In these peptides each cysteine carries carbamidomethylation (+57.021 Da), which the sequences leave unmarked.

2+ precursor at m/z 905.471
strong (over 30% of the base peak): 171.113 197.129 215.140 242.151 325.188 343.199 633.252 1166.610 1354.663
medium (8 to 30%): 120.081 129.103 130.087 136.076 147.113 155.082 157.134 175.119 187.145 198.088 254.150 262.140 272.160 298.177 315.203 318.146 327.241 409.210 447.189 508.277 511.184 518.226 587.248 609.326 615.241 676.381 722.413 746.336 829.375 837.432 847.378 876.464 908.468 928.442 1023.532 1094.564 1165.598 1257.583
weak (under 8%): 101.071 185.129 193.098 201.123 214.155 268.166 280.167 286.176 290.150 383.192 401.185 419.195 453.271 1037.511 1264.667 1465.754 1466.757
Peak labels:
- F immonium, 120.081
- y1-H2O, 129.103
- y1-NH3, 130.087
- Y immonium, 136.076
- y1, 147.113
- b2, 171.113
- a3, 214.155
- b3, 242.151
- y2, 262.140
- internal AIT-H2O, 268.166
- internal AIT, 286.176
- internal PGY, 318.146
- internal GAIT, 343.199
- y3, 409.210
- internal TPGY, 419.195
- internal PGYE, 447.189
- y4, 508.277
- internal PGYEA, 518.226
- y5, 609.326
- internal PGYEAD, 633.252
- y6, 722.413
- y7, 837.432
- y8, 908.468
- y9, 1037.511
- y11, 1257.583
- y12, 1354.663
Best match: LGAITPGYEADITVFDK - moderate; else LGATIPGYEADITVFDK - very low
Precursor neutral mass: 1808.927 Da
Looks chimeric with: QSEGGSVAAFAEGVTMIR (2+, m/z 905.45): y1 175.119, y6 676.381, y8 876.464, y9 1023.532, y10 1094.564, y11 1165.598, y12 1264.667, y15 1465.754

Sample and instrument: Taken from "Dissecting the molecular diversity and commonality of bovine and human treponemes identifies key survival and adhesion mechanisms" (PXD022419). Proteins were cut into peptides with trypsin. Data were collected on Q Exactive.